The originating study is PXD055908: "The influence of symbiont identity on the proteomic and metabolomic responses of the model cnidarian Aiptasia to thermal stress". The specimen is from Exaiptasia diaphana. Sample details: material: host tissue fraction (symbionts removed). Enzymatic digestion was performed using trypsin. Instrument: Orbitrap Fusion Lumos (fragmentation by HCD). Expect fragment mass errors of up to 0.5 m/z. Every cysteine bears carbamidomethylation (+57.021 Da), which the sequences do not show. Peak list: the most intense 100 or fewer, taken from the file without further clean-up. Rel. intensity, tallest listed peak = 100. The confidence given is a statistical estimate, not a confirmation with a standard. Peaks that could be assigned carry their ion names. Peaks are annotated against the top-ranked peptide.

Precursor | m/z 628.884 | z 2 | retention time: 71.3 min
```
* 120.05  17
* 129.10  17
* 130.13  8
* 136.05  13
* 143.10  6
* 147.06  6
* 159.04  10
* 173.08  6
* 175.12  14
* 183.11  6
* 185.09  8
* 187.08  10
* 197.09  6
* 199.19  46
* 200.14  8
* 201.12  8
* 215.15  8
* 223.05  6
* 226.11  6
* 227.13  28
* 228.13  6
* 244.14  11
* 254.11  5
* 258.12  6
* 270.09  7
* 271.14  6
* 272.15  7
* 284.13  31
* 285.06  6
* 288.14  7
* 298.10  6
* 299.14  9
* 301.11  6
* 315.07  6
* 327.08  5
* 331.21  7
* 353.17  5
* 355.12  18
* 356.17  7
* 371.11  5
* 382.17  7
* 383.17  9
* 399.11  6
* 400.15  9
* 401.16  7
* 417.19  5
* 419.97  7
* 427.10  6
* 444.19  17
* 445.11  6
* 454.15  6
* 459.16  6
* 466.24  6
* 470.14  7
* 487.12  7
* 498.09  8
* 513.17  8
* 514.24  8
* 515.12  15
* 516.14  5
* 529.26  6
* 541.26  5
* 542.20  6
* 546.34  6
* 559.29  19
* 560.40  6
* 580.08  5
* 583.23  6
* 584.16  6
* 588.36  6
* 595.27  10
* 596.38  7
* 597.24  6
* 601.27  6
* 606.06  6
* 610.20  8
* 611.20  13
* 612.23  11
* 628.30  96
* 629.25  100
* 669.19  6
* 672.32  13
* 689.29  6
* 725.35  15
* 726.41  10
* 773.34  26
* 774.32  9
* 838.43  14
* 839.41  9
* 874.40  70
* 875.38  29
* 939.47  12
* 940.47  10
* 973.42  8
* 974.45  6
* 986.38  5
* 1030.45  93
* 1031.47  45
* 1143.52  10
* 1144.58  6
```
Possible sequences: no peptide assigned